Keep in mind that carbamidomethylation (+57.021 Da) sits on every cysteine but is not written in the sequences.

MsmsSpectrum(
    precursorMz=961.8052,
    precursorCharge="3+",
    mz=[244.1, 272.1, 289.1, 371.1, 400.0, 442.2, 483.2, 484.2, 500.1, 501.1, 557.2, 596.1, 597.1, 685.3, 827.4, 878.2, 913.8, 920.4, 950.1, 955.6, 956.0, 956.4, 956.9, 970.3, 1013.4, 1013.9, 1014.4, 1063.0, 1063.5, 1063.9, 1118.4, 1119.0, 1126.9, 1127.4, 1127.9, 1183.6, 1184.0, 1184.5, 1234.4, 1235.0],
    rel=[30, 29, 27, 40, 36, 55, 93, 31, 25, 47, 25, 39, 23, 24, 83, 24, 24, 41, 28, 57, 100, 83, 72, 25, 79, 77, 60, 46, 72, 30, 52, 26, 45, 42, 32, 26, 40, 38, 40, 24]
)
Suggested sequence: QCQTLQVSVADAEQRGENALKDAHSK
Confidence in the match: 0.99
Chemical formula: C117H195N39O44S | Calculated monoisotopic mass: 2882.3941 Da | Precursor mass error: -0.1 ppm | Protein: Keratin, type II cytoskeletal 4 (KRT4, P19013) | Protein positions: 375-400 | Organism: Homo sapiens | Precursor neutral mass: 2882.394 Da | Residues whose order the peaks leave open: Q1-C2, A10-D11, A12-L20, H24-K26
Fragment assignments: 956.0 is precursor-H2O 3+, 827.4 is y15 2+, 1013.4 is y19 2+, 1063.5 is y20 2+, 442.2 is y4, 1126.9 is y21 2+, 920.4 is y17 2+, 1234.4 is y23 2+, 1184.0 is y22 2+, 371.1 is y3, 400.0 is y7 2+ or b3-NH3, 272.1 is b2-NH3, 289.1 is b2, 500.1 is b4-H2O, 557.2 is y5, 970.3 is y18 2+, 685.3 is y6, 878.2 is b16-NH3 2+ or b24-H2O 3+

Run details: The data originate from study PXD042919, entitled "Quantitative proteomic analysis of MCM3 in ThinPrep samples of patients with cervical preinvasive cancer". The sample was prepared from Homo sapiens. Sample conditions: material: cervical cytology cells (ThinPrep liquid-based sample); method: Orbitrap Fusion Lumos, DDA. enzyme=trypsin. Fragment masses are of low resolution, good to about 0.5 m/z.